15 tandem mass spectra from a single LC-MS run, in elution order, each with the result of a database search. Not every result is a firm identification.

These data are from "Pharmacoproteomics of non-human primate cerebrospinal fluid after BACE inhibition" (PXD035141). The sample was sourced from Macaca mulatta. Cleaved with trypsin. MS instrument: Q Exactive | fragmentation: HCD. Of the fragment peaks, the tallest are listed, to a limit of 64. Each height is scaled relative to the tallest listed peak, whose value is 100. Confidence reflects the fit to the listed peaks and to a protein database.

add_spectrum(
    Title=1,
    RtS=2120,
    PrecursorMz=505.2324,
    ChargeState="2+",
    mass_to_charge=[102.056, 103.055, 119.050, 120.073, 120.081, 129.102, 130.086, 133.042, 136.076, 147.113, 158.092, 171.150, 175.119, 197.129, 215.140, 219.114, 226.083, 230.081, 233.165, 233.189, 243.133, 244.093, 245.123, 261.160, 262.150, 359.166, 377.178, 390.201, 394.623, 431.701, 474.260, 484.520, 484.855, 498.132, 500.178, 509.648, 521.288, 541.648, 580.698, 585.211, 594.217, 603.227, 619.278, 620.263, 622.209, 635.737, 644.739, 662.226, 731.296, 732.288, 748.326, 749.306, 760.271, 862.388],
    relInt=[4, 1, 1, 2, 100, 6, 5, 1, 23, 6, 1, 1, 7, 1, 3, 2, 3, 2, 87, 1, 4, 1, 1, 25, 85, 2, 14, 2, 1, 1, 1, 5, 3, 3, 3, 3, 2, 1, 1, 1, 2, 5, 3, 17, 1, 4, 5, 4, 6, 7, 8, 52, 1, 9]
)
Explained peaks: 175.119 -> y1 +R, 262.150 -> y2 +S, 377.178 -> y3 +N[Deamidated], 620.263 -> y5 +NE, 749.306 -> y6 +E, 862.388 -> y7 +L, 431.701 -> y7²⁺, 261.160 -> b2 +FL, 390.201 -> b3 +E, 158.092 -> y1-NH3, 245.123 -> y2-NH3, 359.166 -> y3-H2O, 233.165 -> a2, 215.140 -> int(LE-CO), 226.083 -> int(EN-H2O), 243.133 -> int(LE), 244.093 -> int(EN), 102.056 -> immonium E, 120.081 -> immonium F
First choice: FLENEN[Deamidated]SR
How sure: 99%
Theoretical neutral mass: 1008.4512 Da
Bond coverage: 6 of 7

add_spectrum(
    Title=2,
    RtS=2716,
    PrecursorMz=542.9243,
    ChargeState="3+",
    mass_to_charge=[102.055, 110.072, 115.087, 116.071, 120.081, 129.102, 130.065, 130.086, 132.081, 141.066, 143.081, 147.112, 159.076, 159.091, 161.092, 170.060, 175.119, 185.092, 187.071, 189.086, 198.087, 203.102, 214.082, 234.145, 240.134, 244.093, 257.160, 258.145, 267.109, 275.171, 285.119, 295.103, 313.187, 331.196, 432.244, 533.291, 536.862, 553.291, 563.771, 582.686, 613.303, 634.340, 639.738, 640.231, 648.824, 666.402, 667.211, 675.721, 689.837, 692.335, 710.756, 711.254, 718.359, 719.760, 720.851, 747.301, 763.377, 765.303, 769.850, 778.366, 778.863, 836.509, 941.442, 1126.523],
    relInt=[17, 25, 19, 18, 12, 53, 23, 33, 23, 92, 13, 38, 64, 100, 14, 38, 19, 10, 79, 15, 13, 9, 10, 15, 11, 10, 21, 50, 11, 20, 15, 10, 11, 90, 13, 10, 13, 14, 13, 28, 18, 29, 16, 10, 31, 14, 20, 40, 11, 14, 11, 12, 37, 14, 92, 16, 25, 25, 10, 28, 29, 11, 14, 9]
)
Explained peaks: nothing assigned
First choice: no confident match

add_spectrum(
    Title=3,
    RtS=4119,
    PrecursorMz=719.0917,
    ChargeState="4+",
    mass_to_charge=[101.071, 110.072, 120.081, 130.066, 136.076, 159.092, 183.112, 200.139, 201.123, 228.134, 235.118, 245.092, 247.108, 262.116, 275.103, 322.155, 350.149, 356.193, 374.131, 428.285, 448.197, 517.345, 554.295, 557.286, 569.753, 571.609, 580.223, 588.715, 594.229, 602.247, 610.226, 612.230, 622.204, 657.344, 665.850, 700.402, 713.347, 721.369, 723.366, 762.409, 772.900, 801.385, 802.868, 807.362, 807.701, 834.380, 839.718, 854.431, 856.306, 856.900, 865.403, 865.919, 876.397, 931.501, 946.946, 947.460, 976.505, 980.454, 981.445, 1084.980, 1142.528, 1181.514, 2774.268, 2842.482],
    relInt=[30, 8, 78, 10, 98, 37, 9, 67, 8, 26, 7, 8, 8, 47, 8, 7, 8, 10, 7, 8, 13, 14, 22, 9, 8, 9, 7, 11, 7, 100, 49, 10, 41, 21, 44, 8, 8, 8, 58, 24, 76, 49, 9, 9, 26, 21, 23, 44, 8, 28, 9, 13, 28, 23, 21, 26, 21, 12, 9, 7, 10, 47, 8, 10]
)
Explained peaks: 517.345 -> y4, 976.505 -> y9, 557.286 -> y10²⁺ +H, 657.344 -> y12²⁺ +SL, 721.369 -> y13²⁺ +Q, 801.385 -> y14²⁺ +C[Carbamidomethyl], 865.403 -> y15²⁺ +Q, 946.946 -> y16²⁺ +Y, 807.362 -> y21³⁺, 839.718 -> y22³⁺ +P, 228.134 -> b2 +NL, 356.193 -> b3 +Q, 980.454 -> b9, 856.900 -> y15-NH3²⁺, 200.139 -> a2, 101.071 -> immonium Q, 110.072 -> immonium H, 120.081 -> immonium F, 136.076 -> immonium Y, 807.701 -> y21³⁺ iso1
First choice: NLQPHDAGFYQC[Carbamidomethyl]QSLHGSEADTLRK selected as M+1
How sure: 90%
Theoretical neutral mass: 2871.3358 Da
Bond coverage: 11 of 24

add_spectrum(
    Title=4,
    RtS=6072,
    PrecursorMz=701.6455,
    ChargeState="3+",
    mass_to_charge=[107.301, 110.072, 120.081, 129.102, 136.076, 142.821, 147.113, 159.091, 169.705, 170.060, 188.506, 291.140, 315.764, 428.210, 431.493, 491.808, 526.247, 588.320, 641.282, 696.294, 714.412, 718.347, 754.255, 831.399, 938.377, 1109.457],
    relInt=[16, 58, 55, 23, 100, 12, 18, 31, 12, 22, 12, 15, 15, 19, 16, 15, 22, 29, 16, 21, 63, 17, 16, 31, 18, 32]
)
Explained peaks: 147.113 -> y1 +K, 588.320 -> y5, 831.399 -> y7 +NE, 526.247 -> y9²⁺ +GY, 754.255 -> b5, 938.377 -> b7 +LA, 1109.457 -> b9 +NG, 129.102 -> y1-H2O, 110.072 -> immonium H, 120.081 -> immonium F, 136.076 -> immonium Y
First choice: C[Pyro-carbamidomethyl]YFHYLANGYNENNGRK
How sure: 35%
Could also be: anything else, probability 65%

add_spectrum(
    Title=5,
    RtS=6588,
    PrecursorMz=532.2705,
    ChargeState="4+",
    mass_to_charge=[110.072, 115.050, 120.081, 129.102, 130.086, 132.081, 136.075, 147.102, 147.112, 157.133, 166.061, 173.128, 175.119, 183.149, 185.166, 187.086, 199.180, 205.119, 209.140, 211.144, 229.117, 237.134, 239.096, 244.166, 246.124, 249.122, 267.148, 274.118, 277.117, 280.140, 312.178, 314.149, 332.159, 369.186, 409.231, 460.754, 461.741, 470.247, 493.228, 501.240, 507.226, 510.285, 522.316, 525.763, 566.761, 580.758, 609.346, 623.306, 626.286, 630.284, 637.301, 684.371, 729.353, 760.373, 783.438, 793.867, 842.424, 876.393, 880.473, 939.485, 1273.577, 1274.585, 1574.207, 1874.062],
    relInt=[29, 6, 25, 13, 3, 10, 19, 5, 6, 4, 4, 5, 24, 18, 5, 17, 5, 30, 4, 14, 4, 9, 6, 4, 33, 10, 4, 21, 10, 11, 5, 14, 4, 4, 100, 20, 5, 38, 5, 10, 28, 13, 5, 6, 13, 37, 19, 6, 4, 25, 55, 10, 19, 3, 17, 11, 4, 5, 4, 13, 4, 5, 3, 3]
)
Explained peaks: 175.119 -> y1 +R, 312.178 -> y2 +H, 409.231 -> y3 +P, 205.119 -> y3²⁺, 522.316 -> y4 +L, 609.346 -> y5 +S, 626.286 -> b5, 876.393 -> b7 +SY, 507.226 -> b8²⁺ +H, 580.758 -> b9²⁺ +F, 637.301 -> b10²⁺ +L, 793.867 -> b13-H2O²⁺, 183.149 -> int(LP-CO), 211.144 -> int(LP), 314.149 -> int(PFS-H2O), 332.159 -> int(PFS), 110.072 -> immonium H, 120.081 -> immonium F, 136.075 -> immonium Y
First choice: REPQDSYHFLPFSLPHR
How sure: 99%
Theoretical neutral mass: 2125.0494 Da
Bond coverage: 10 of 16
Species: Macaca mulatta
Termini: one end was not made by the enzyme

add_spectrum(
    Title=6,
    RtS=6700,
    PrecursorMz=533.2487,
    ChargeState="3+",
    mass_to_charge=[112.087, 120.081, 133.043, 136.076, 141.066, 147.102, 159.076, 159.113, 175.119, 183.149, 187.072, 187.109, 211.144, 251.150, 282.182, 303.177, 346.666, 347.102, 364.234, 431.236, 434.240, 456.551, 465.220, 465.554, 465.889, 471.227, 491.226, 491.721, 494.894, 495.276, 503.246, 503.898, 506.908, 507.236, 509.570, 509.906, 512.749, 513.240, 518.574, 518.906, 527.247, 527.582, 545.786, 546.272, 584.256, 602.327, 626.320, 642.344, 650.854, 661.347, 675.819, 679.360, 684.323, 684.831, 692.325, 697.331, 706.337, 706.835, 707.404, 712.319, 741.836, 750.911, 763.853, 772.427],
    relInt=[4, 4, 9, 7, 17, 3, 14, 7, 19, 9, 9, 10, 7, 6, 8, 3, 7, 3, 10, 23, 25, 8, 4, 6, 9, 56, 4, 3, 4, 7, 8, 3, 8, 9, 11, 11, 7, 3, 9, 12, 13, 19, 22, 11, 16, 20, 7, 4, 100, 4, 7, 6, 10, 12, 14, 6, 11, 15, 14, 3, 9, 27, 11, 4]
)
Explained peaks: nothing assigned
First choice: no confident match

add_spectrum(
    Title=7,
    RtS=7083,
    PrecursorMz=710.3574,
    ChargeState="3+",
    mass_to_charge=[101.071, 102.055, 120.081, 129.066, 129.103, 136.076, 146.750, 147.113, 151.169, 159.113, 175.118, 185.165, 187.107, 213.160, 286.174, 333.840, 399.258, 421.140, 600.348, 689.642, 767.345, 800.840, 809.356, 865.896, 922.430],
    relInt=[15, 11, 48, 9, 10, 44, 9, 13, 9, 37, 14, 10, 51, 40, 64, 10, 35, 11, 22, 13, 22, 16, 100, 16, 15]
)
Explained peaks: 147.113 -> y1 +K, 809.356 -> y15²⁺, 865.896 -> y16²⁺ +I, 922.430 -> y17²⁺ +L, 187.107 -> b2 +SV, 286.174 -> b3 +V, 399.258 -> b4 +L, 129.103 -> y1-H2O, 800.840 -> y15-NH3²⁺, 159.113 -> a2, 129.066 -> int(GA), 185.165 -> int(VL-CO), 213.160 -> int(VL), 101.071 -> immonium Q, 102.055 -> immonium E
First choice: SVVLIPLGAVDDGEHSQNEK and a sodium ion in place of a proton (+21.982 Da), position not fixed by the fragments
How sure: 40%
Could also be: anything else, probability 60%

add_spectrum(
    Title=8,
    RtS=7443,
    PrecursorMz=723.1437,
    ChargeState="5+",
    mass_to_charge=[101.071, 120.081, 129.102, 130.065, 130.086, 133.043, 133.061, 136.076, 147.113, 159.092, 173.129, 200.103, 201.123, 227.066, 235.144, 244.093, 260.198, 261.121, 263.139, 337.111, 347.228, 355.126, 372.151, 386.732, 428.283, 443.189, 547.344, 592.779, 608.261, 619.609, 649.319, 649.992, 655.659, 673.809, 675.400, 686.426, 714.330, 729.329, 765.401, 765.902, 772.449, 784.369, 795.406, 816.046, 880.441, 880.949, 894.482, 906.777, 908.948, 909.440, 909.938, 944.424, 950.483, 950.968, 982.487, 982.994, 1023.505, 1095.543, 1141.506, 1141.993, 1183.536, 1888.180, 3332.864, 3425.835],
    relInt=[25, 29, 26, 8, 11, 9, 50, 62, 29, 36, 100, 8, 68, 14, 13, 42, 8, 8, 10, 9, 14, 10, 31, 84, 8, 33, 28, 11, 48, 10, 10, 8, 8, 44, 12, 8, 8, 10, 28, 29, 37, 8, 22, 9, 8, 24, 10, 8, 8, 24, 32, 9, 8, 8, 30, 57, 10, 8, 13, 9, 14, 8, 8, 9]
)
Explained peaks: 147.113 -> y1 +K, 260.198 -> y2 +L, 347.228 -> y3 +S, 547.344 -> y5 +SI, 675.400 -> y6 +Q, 772.449 -> y7 +P, 386.732 -> y7²⁺, 244.093 -> b2 +DQ, 372.151 -> b3 +Q, 443.189 -> b4 +A, 816.046 -> b20³⁺, 129.102 -> y1-H2O, 130.086 -> y1-NH3, 227.066 -> b2-NH3, 355.126 -> b3-NH3, 101.071 -> immonium Q, 120.081 -> immonium F, 136.076 -> immonium Y, 159.092 -> immonium W
First choice: DQQAPYYNYKDPAGHFHQVWYDNPQSISLK selected as M+2
How sure: 85%
Could also be: anything else, probability 15%
Theoretical neutral mass: 3608.6749 Da
Bond coverage: 10 of 29

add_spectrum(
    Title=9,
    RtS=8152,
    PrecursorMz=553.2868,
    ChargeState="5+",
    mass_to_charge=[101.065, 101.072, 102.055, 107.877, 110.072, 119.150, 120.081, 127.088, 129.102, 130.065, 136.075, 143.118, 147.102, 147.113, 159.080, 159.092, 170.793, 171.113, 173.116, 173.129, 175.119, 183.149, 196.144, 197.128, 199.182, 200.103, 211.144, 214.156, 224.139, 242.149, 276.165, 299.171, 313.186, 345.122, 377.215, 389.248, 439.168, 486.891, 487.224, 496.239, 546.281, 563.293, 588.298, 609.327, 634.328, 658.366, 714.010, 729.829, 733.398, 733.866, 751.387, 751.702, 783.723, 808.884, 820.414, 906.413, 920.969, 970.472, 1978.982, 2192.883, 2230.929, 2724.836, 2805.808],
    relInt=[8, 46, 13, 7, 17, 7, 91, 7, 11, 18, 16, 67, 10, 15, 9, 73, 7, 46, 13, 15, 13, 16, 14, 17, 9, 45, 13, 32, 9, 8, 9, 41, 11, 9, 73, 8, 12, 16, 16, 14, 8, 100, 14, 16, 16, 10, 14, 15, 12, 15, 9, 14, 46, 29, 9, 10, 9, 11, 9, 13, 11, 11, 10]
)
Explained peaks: 175.119 -> y1 +R, 276.165 -> y2 +T, 377.215 -> y3 +T, 563.293 -> y4 +W, 634.328 -> y5 +A, 733.398 -> y6 +V, 733.866 -> y11²⁺, 783.723 -> y19³⁺, 171.113 -> b2 +VA, 299.171 -> b3 +Q, 143.118 -> a2, 183.149 -> int(LP-CO), 200.103 -> int(AQ), 211.144 -> int(LP), 214.156 -> int(QL-CO), 242.149 -> int(QL), 313.186 -> int(AQL), 101.072 -> immonium Q, 110.072 -> immonium H, 159.092 -> immonium W
First choice: VAQLPLSLKDNDWHHIC[Carbamidomethyl]VAWTTR selected as M+2
How sure: 85%
Could also be: VAQLPLSLKDN[Deamidated]DWHHIC[Carbamidomethyl]VAWTTR selected as M+1, probability 10%
Theoretical neutral mass: 2759.3966 Da
Bond coverage: 10 of 22

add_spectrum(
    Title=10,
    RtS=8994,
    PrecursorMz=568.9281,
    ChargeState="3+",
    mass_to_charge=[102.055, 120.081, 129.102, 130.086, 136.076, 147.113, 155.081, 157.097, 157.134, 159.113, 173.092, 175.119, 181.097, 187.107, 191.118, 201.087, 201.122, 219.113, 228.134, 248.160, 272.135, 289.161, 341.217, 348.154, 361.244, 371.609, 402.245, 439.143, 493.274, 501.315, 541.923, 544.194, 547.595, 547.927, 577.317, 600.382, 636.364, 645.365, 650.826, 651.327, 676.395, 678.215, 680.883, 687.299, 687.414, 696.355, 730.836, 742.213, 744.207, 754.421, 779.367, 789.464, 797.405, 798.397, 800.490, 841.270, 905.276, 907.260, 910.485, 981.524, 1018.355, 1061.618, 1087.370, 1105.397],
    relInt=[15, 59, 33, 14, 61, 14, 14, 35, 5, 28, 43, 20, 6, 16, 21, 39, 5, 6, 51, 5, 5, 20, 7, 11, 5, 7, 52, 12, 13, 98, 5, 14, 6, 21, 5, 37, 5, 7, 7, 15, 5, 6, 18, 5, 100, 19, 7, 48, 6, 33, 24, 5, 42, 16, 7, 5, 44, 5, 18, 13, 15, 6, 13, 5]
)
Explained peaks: 175.119 -> y1 +R, 289.161 -> y2 +N, 402.245 -> y3 +L, 501.315 -> y4 +V, 600.382 -> y5 +V, 687.414 -> y6 +S, 800.490 -> y7 +L, 650.826 -> y11²⁺, 730.836 -> y12²⁺ +C[Carbamidomethyl], 779.367 -> y13²⁺ +P, 742.213 -> b6, 905.276 -> b7 +Y, 1018.355 -> b8 +L, 1105.397 -> b9 +S, 272.135 -> y2-NH3, 181.097 -> b2-CH4SO, 678.215 -> b6-CH4SO, 1087.370 -> b9-H2O, 547.595 -> precursor-CH4SO³⁺, 159.113 -> int(SV-CO), 187.107 -> int(SV), 201.122 -> int(LS), 228.134 -> int(LN), 136.076 -> immonium Y
First choice: M[Oxidation]PC[Carbamidomethyl]AEDYLSVVLNR + a sodium ion in place of a proton (+21.982 Da) (site open)
How sure: 90%

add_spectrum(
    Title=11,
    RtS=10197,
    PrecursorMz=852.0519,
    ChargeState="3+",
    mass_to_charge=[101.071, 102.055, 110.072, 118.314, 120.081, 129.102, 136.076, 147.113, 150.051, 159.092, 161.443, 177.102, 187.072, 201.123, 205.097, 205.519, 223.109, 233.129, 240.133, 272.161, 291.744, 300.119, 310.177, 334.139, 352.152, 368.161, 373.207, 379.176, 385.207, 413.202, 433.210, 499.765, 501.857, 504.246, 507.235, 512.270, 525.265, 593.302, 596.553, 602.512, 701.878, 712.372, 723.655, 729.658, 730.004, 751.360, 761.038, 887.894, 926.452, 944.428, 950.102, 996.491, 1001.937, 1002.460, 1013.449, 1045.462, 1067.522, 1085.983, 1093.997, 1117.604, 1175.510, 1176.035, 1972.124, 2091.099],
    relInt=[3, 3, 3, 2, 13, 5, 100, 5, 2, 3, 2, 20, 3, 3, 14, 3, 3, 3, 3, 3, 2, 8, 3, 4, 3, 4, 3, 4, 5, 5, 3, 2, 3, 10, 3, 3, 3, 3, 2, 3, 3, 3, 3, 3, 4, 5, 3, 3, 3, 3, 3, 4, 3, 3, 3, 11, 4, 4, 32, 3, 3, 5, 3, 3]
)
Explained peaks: 147.113 -> y1 +K, 310.177 -> y2 +Y, 525.265 -> y4 +NT, 1045.462 -> y9, 887.894 -> y15²⁺, 944.428 -> y16²⁺ +I, 1001.937 -> y17²⁺ +D, 1093.997 -> y19²⁺ +PS, 1175.510 -> y20²⁺ +Y, 205.097 -> b2 +GF, 368.161 -> b3 +Y, 129.102 -> y1-H2O, 177.102 -> a2, 300.119 -> int(PSD), 413.202 -> int(PSDI), 512.270 -> int(PSDIV), 101.071 -> immonium Q, 102.055 -> immonium E, 120.081 -> immonium F, 136.076 -> immonium Y, 159.092 -> immonium W
First choice: GFYPSDIVVEWESSGQPENTYK plus a sodium ion in place of a proton (+21.982 Da), site not determined
How sure: 40%
Could also be: anything else, probability 60%

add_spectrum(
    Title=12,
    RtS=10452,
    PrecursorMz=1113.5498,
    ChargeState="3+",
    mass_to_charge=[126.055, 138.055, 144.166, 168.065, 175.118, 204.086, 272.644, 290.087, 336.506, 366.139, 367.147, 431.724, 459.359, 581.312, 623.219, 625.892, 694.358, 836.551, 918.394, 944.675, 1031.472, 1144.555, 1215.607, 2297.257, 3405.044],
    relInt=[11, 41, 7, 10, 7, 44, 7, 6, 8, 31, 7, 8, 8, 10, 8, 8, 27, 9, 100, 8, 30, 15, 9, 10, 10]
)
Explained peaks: 175.118 -> y1 +R, 918.394 -> y7, 1031.472 -> y8 +L, 1144.555 -> y9 +L, 581.312 -> b11²⁺
First choice: TQDGPKPINPLIC[Carbamidomethyl]SLQC[Carbamidomethyl]QAALLPSDEWER selected as M+2
How sure: 55%
Could also be: anything else, probability 45%

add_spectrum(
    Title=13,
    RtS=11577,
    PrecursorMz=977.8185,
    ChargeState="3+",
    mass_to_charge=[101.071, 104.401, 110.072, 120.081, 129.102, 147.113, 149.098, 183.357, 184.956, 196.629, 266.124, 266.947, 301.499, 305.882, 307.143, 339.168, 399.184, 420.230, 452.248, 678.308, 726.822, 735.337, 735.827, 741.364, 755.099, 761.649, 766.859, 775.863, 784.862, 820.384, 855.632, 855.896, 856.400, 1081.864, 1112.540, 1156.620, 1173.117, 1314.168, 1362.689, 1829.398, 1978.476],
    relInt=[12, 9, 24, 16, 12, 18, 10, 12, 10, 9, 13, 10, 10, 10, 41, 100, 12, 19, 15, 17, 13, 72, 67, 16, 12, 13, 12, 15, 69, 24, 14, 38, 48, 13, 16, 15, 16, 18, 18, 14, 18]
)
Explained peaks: 147.113 -> y1 +K, 307.143 -> y2 +C[Carbamidomethyl], 420.230 -> y3 +I, 1362.689 -> y12, 266.124 -> b2 +HQ, 741.364 -> b6, 678.308 -> b11²⁺, 735.337 -> b12²⁺ +N, 784.862 -> b13²⁺ +V, 820.384 -> b14²⁺ +A, 855.896 -> b15²⁺ +A, 129.102 -> y1-H2O, 726.822 -> b12-NH3²⁺, 775.863 -> b13-H2O²⁺, 101.071 -> immonium Q, 110.072 -> immonium H, 120.081 -> immonium F, 856.400 -> b15²⁺ iso1
First choice: HQNTFLHDSFQNVAAVC[Carbamidomethyl]DLLSIIC[Carbamidomethyl]K selected as M+1
How sure: 90%
Theoretical neutral mass: 2929.4215 Da
Bond coverage: 10 of 24

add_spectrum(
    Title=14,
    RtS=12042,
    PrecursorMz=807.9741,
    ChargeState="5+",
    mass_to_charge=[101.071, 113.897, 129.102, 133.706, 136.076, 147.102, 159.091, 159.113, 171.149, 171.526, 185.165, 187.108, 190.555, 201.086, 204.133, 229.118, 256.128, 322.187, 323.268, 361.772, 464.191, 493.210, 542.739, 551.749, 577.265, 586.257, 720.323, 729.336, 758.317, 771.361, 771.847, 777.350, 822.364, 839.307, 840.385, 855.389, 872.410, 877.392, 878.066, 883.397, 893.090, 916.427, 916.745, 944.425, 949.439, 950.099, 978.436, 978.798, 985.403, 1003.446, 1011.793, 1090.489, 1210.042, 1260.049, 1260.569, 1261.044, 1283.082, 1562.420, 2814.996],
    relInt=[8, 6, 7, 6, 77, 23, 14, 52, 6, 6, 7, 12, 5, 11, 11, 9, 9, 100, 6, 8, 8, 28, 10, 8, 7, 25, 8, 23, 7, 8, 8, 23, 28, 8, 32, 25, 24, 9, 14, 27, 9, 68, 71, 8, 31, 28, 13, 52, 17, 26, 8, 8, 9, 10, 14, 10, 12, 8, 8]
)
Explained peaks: 322.187 -> y2 +FR, 720.323 -> y6, 777.350 -> y7 +G, 771.361 -> y14²⁺, 1210.042 -> y21²⁺, 1260.569 -> y22²⁺ +T, 916.745 -> y24³⁺ +VE, 978.798 -> y26³⁺ +SV, 1011.793 -> y27³⁺ +V, 551.749 -> b10²⁺, 985.403 -> b9-H2O, 493.210 -> b9-H2O²⁺, 542.739 -> b10-H2O²⁺, 586.257 -> b11-H2O²⁺, 159.113 -> int(SV-CO), 187.108 -> int(SV), 229.118 -> int(VE), 136.076 -> immonium Y, 159.091 -> immonium W
First choice: SPHWGSTYSVSVVETDYDHYALLYSQ[Deamidated]GSKGPGEDFR
How sure: 80%
Could also be: anything else, probability 20%

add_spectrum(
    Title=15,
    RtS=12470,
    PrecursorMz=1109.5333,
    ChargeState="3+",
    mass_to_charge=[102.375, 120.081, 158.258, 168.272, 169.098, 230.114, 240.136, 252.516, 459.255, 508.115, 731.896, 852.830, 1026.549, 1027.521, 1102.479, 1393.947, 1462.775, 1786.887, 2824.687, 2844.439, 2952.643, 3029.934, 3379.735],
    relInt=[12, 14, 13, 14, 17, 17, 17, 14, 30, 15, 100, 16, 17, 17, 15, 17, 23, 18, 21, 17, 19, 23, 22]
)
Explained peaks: 459.255 -> y4, 1026.549 -> y9, 1462.775 -> y13, 731.896 -> y13²⁺, 240.136 -> int(PAA), 120.081 -> immonium F
First choice: TAM[Oxidation]DIFVC[Carbamidomethyl]TYFMPAAQPPELPEVELPTNK selected as M+1
How sure: 30%
Could also be: TAMDIFVC[Carbamidomethyl]TYFM[Oxidation]PAAQPPELPEVELPTNK selected as M+1, probability 30%; anything else, probability 40%